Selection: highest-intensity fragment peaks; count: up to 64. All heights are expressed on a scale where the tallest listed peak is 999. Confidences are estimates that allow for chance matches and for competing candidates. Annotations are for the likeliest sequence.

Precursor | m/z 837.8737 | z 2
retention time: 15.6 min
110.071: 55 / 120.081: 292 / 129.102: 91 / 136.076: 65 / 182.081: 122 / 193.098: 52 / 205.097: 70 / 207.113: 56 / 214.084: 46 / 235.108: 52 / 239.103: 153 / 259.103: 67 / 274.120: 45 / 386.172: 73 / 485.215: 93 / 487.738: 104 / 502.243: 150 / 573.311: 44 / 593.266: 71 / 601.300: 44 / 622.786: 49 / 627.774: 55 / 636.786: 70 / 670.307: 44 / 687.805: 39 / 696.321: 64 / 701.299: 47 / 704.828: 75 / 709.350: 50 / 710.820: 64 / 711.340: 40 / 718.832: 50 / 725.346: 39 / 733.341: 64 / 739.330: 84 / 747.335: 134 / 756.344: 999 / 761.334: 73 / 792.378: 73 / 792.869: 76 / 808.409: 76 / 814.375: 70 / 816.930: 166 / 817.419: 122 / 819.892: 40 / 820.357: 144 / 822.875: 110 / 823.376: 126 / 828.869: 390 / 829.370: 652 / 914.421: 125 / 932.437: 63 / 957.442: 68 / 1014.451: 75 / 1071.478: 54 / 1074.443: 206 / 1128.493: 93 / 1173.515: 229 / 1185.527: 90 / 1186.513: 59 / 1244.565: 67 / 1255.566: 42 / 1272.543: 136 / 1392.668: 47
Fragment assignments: [(120.081, "imm. F"), (136.076, "imm. Y"), (182.081, "y1"), (205.097, "int. FG"), (207.113, "int. SF-CO"), (235.108, "int. SF"), (239.103, "y2"), (259.103, "b4"), (386.172, "y3"), (485.215, "b6-NH3"), (487.738, "b10^2"), (502.243, "b6"), (573.311, "a7"), (593.266, "b14-NH3^2"), (601.300, "b7"), (636.786, "b15-NH3^2"), (701.299, "y8"), (718.832, "b16^2"), (733.341, "a8"), (747.335, "b17^2"), (761.334, "b8"), (828.869, "p-H2O^2"), (829.370, "p-NH3^2"), (914.421, "y10"), (957.442, "b10-NH3"), (1014.451, "b11-NH3"), (1071.478, "b12-NH3"), (1074.443, "y11"), (1128.493, "b13-NH3"), (1173.515, "y12"), (1185.527, "b14-NH3"), (1272.543, "b15-NH3")]
Candidate peptides:
1. GGGSSRVC[Carbamidomethyl]GRGGGGSFGY (high)
Calculated mass: 1673.7329 Da; Precursor mass error: -0.0 ppm; Matched intensity: 56%; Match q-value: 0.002; From protein: Keratin, type I cytoskeletal 9 (KRT9, P35527); Precursor neutral mass: 1673.733 Da; Stretches of unproven order: G1-S4, S5-R6, G9-R10, G11-S15

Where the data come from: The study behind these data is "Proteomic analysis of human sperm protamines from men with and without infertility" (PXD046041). The analysed material came from Homo sapiens. Experimental condition: material: sperm; extract: acid-extracted protamines, gel bands of protamine 1 and 2. Proteins were subjected to digestion with chymotrypsin. The instrument in this experiment was Orbitrap Fusion Lumos.